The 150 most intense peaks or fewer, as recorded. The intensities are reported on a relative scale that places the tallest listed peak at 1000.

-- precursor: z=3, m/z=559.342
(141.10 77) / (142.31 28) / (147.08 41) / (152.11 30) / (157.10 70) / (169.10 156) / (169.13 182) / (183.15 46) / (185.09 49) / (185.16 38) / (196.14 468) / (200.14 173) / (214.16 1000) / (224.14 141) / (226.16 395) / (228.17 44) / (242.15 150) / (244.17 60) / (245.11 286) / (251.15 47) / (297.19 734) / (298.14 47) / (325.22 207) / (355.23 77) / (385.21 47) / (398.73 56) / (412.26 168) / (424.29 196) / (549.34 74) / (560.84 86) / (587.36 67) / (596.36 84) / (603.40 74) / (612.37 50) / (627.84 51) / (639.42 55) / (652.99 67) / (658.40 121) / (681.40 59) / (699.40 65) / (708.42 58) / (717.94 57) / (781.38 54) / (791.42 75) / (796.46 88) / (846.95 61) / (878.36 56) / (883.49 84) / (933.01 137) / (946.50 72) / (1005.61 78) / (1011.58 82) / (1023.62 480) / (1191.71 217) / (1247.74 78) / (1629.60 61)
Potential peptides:
#1 QIPKVVKSPSSLPAKP [99%]
Calculated monoisotopic mass: 1675.0032 Da; Observed mass: 1675.004 Da; Order not shown by the fragments: Q1-I2, P3-V6, S11-L12, P13-A14, K15-P16
Annotated peaks: 244.17 [y2], 412.26 [y4], 612.37 [y6], 699.40 [y7], 796.46 [y8], 398.73 [y8++], 883.49 [y9], 1011.58 [y10], 717.94 [y14++], 242.15 [b2], 226.16 [y2-H2O], 297.19 [y3-H2O], 681.40 [y7-H2O], 1191.71 [y12-H2O], 596.36 [y12-H2O++], 224.14 [b2-H2O], 549.34 [b5-NH3], 1247.74 [b12-NH3], 214.16 [a2], 325.22 [int PKV], 385.21 [int PSSL], 424.29 [int PKVV], 639.42 [int PKVVKS]

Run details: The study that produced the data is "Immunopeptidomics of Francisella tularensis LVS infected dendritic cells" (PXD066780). The study identifies MHC class II peptides from Francisella tularensis presented by mouse bone marrow-derived dendritic cells infected with the LVS strain or its dsbA deletion mutant, with lipopolysaccharide-stimulated uninfected cells as controls. It also compares the proteomes of in vitro cultured LVS and LVS dsbA mutant bacteria by label-free quantitation. Undigested sample; no protease applied. Acquisition was done on Q Exactive.